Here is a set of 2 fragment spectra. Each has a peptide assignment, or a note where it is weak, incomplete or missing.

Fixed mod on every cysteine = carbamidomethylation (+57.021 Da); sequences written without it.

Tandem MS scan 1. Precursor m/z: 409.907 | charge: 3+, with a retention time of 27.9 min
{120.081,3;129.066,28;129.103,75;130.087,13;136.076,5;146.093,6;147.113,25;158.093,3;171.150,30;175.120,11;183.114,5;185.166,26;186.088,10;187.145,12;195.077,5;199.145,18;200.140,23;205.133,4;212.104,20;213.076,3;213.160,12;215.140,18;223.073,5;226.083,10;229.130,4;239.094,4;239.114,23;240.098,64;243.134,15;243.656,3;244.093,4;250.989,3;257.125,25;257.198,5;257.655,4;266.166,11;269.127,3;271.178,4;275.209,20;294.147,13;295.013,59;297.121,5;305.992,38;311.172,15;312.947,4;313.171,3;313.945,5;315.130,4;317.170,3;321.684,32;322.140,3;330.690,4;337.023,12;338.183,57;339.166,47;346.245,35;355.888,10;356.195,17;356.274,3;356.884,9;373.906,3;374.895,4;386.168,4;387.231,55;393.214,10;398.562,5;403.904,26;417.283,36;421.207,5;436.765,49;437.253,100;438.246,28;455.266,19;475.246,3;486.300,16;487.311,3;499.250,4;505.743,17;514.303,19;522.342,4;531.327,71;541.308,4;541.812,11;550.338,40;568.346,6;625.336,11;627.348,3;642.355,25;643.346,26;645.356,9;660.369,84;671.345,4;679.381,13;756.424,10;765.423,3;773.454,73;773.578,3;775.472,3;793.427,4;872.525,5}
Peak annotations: y1 +K = 147.113 | y2 +K = 275.209 | y3 +A = 346.245 | y4 +A = 417.283 | y5 +N = 531.327 | y5++ = 266.166 | y6 +E = 660.369 | y6++ = 330.690 | y7 +L = 773.454 | y7++ = 387.231 | y8 +V = 872.525 | y8++ = 436.765 | y9++ +V = 486.300 | b2 +QQ = 257.125 | b3 +V = 356.195 | b4 +V = 455.266 | b5 +L = 568.346 | b10++ = 541.308 | y1-H2O = 129.103 | y1-NH3 = 130.087 | y2-H2O = 257.198 | y5-NH3 = 514.303 | y5-NH3++ = 257.655 | y6-H2O = 642.355 | y6-NH3 = 643.346 | y6-H2O++ = 321.684 | y7-NH3 = 756.424 | y10-NH3++ = 541.812 | b2-H2O = 239.114 | b2-NH3 = 240.098 | b3-H2O = 338.183 | b3-NH3 = 339.166 | b4-H2O = 437.253 | b6-H2O = 679.381 | b7-H2O = 793.427 | a2 = 229.130 | precursor-H2O+++ = 403.904 | internal-NA-CO = 158.093 | internal-VV-CO = 171.150 | internal-VL-CO = 185.166 | internal-NA = 186.088 | internal-VV = 199.145 | internal-AK = 200.140 | internal-VL = 213.160 | internal-LE-CO = 215.140 | internal-EN-H2O = 226.083 | internal-LE = 243.134 | internal-EN = 244.093 | internal-AAK = 271.178 | internal-ENA-H2O = 297.121 | internal-ENA = 315.130 | internal-ENAA = 386.168
Best candidate: QQVVLENAAKK
Conf.: very high
Other candidates: n/a

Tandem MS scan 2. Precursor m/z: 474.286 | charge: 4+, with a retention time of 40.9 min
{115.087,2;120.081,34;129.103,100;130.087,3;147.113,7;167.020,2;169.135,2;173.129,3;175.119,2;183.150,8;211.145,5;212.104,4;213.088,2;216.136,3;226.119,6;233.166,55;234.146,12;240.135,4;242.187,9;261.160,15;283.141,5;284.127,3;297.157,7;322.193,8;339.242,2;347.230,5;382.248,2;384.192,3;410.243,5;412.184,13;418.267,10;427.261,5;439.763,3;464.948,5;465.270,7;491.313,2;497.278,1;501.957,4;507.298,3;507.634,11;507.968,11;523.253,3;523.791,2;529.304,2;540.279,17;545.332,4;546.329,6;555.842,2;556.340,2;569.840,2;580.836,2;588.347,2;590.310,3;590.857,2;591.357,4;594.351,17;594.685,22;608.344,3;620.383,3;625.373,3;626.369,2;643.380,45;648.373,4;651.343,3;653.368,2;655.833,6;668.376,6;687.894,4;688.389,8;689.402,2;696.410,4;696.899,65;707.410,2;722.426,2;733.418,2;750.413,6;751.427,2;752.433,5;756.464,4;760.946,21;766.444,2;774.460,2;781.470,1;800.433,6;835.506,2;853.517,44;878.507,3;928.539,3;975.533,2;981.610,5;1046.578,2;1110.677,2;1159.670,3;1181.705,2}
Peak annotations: y1 +K = 147.113 | y2 +S = 234.146 | y3 +L = 347.230 | y4 +A = 418.267 | y5 +Q = 546.329 | y6 +P = 643.380 | y6++ = 322.193 | y7 +L = 756.464 | y8 +P = 853.517 | y8++ = 427.261 | y9 +K = 981.610 | y9++ = 491.313 | y11++ +AQ = 590.857 | y12++ +N[+0.9840] = 648.373 | y13++ +P = 696.899 | y14++ +K = 760.946 | y14+++ = 507.634 | y15+++ +I = 545.332 | y16+++ +F = 594.351 | b2 +IF = 261.160 | b10++ = 569.840 | b14++ = 774.460 | y1-H2O = 129.103 | y1-NH3 = 130.087 | y2-H2O = 216.136 | y5-NH3 = 529.304 | y6-H2O = 625.373 | y8-H2O = 835.506 | y13-H2O++ = 687.894 | y13-NH3++ = 688.389 | y14-NH3++ = 752.433 | b6-H2O = 696.410 | a2 = 233.166 | internal-PL-CO = 183.150 | internal-PL = 211.145 | internal-PN[+0.9840] = 213.088 | internal-PQ = 226.119 | internal-IK = 242.187 | internal-PN[+0.9840]A = 284.127 | internal-PQA = 297.157 | internal-IKP = 339.242 | internal-LPQA = 410.243 | internal-PN[+0.9840]AQ = 412.184 | internal-PLPQA = 507.298 | internal-PN[+0.9840]AQK = 540.279 | internal-PLPQAL = 620.383 | imm. F = 120.081 | y14+++ iso1 = 507.968 | y16+++ iso1 = 594.685
Best candidate: IFIKPN[+0.9840]AQKPLPQALSK
Conf.: low
Other candidates: IFIKPNAQ[+0.9840]KPLPQALSK, low

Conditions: Sample from Homo sapiens. Proteins were digested with trypsin. Precursor fragmentation: HCD.